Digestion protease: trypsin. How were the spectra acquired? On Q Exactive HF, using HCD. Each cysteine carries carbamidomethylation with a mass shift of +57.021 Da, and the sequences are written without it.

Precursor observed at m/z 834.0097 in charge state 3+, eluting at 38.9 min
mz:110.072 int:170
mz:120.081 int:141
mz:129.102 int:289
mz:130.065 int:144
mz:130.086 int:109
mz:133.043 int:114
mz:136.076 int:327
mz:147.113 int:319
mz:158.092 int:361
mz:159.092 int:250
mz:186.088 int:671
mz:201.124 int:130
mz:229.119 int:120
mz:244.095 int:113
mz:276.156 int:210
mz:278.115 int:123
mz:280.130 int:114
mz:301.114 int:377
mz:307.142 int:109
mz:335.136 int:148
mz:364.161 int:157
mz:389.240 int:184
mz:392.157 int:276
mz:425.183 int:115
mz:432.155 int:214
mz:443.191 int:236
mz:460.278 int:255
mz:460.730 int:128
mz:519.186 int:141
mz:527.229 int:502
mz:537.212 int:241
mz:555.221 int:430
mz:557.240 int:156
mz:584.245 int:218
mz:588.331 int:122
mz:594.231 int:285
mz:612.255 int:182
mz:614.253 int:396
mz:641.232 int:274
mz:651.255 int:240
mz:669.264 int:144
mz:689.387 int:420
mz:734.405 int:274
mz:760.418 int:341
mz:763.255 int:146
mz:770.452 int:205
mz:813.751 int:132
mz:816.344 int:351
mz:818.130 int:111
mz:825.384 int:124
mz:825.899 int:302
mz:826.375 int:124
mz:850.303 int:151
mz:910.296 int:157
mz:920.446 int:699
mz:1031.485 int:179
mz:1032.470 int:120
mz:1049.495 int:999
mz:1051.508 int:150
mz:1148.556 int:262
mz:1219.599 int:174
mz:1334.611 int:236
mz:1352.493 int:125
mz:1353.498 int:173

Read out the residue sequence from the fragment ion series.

The 3+ precursor ion, m/z 834.0097, has neutral mass 2499.007 Da.

y series, read from the C-terminus, beginning at water plus a proton (19.018):
y1 147.113: +128.095 = K
y2 276.156: +129.043 = E
y3 389.240: +113.084 = L/I
y4 460.278: +71.038 = A
y5 588.331: +128.053 = Q
y6 689.387: +101.056 = T
y7 760.418: +71.031 = A
y8 920.446: +160.028 = C(+57.02)
y9 1049.495: +129.049 = E
y10 1148.556: +99.061 = V
y11 1219.599: +71.043 = A
y12 1334.611: +115.012 = D
Whole peptide (MH+) minus the last y ion: 1165.40 = unidentified residues

b series, N-terminal end first, starting from the mass of a proton (1.007):
b2 186.088: +185.081 = a gap that may be A + N, or G + Q (this step gives no order)
b3 301.114: +115.026 = D
b4 432.155: +131.041 = M
b5 519.186: +87.031 = S
b7 763.255: +244.069 = a gap that may be D + E, or M(+15.99) + P (this step gives no order)
b8 910.296: +147.041 = M(+15.99)

Given the precursor mass, the b ion at 910.296 and the y ion at 1334.611 break bonds that are 256.11 apart: a gap consistent with Q + Q

Together the steps give (185.081 Da)DMS(244.069 Da)M[Oxidation](256.11 Da)DAVECATQALEK, with each open stretch written as its mass. L stands for leucine or isoleucine, which have the same mass.

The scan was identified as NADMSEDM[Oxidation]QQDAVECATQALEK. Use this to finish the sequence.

Gap 185.081 -> NA (185.080)
Gap 244.069 -> ED (244.070)
Gap 256.11 -> QQ (256.117)
Calculated mass 2499.020 Da; observed 2499.007 Da.

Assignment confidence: 0.90
Ions assigned:
mz,ion
1049.495,y9
920.446,y8
186.088,b2
689.387,y6
301.114,b3
158.092,a2
760.418,y7
147.113,y1
129.102,y1-H2O
1148.556,y10
460.278,y4
1334.611,y12
443.191,int. QQDA
432.155,b4
276.156,y2
389.240,y3
1031.485,y9-H2O
1219.599,y11
910.296,b8
763.255,b7
519.186,b5
201.124,int. VE-CO
460.730,y8++
588.331,y5
229.119,int. VE
1032.470,y9-NH3
133.043,imm. C(cam)
244.095,int. QD
130.086,y1-NH3